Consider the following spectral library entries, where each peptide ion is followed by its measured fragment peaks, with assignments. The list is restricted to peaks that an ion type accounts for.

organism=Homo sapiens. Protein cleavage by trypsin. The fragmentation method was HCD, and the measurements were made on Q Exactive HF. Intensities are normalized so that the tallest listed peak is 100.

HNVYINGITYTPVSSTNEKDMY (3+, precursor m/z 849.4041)
[136.076, 100%] <imm(Y)>,[169.134, 36%] <int(PV-CO)>,[182.082, 21%] <y1>,[197.130, 20%] <int(PV)>,[235.084, 5%] <b2-NH3>
[237.125, 30%] <int(TY-CO)>,[244.096, 6%] <int(NE)>,[252.111, 30%] <b2>,[265.120, 29%] <int(TY)>,[284.164, 12%] <int(PVS)>
[333.169, 15%] <b3-H2O>,[348.157, 6%] <int(TYT-H2O)>,[351.178, 29%] <b3>,[366.169, 10%] <int(TYT)>,[399.700, 10%] <b7++>
[497.765, 8%] <b9-H2O++>,[498.258, 5%] <b9-NH3++>,[506.765, 13%] <b9++>,[514.243, 29%] <b4>,[556.245, 13%] <y4>
[599.332, 8%] <a5>,[627.330, 35%] <b5>,[685.296, 6%] <y5>,[741.372, 19%] <b6>,[781.363, 8%] <b7-NH3>
[798.393, 59%] <b7>,[883.486, 14%] <a8>,[894.444, 7%] <b8-NH3>,[900.385, 9%] <y7>,[911.479, 37%] <b8>
[987.408, 8%] <y8>,[994.515, 51%] <b9-H2O>,[1012.529, 27%] <b9>,[1074.444, 25%] <y9>,[1157.568, 7%] <b10-H2O>
[1173.521, 8%] <y10>,[1175.572, 7%] <b10>,[1252.559, 7%] <y11-H2O>,[1258.624, 10%] <b11-H2O>,[1270.570, 44%] <y11>
[1276.641, 10%] <b11>,[1371.609, 7%] <y12>
Confidence: near certain

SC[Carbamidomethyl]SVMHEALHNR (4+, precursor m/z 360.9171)
[133.043, 13%] <imm(C(cam))>,[158.092, 19%] <y1-NH3>,[175.119, 100%] <y1>,[220.074, 11%] <a2>,[248.069, 11%] <b2>
[272.135, 14%] <y2-NH3>,[289.162, 27%] <y2>,[338.145, 4%] <int(HEA)>,[398.147, 6%] <int(MHE)>,[409.192, 10%] <y3-NH3>
[426.221, 38%] <y3>,[438.724, 15%] <y7++>,[451.232, 5%] <int(HEAL)>,[504.249, 4%] <y8++>,[539.302, 16%] <y4>
[593.310, 5%] <y5-NH3>,[610.343, 49%] <y5>,[739.385, 54%] <y6>,[876.436, 12%] <y7>
Confidence: near certain